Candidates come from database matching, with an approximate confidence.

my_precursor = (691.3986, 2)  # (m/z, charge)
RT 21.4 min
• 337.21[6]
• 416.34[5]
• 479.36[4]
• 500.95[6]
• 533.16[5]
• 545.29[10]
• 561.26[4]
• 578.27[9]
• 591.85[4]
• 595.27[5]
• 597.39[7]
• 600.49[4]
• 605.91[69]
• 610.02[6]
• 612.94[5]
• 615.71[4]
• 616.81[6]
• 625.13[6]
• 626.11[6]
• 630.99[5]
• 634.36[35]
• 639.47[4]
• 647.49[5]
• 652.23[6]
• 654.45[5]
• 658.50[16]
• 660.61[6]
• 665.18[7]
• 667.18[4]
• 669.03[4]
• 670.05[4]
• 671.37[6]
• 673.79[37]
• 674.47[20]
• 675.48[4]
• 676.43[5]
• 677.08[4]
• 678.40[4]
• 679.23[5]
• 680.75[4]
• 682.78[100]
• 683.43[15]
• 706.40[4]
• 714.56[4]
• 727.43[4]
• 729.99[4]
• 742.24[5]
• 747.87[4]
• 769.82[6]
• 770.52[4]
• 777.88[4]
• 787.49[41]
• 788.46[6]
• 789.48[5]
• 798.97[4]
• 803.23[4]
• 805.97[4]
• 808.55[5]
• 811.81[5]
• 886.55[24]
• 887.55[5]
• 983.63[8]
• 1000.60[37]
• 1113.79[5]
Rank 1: NGPINVELELKR (prob. 0.99)
Mods: none | Formula: C60H104N18O19 | Monoisotopic mass: 1380.7725 Da | Taxon: Mesomycoplasma hyopneumoniae | Order taken from the database: P3-I4, L10-R12
Peaks accounted for:
416.34: y3
545.29: y4
658.50: y5
787.49: y6
886.55: y7
1000.60: y8
605.91: y10^2
634.36: y11^2
595.27: b6
770.52: y6-NH3
983.63: y8-NH3
578.27: b6-NH3
706.40: b7-H2O
682.78: parent-H2O^2
788.46: y6 M+1
887.55: y7 M+1

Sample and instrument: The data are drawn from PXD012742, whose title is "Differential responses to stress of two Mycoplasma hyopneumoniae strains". Species listed for the study: Mesomycoplasma hyopneumoniae J and Mesomycoplasma hyopneumoniae 7448. Recorded for this sample: strain: 7448; treatment: control (no stress). Digested with trypsin. How were the spectra acquired? On LTQ Orbitrap Elite, using CID. MS2 resolution: low (0.5 m/z tolerance).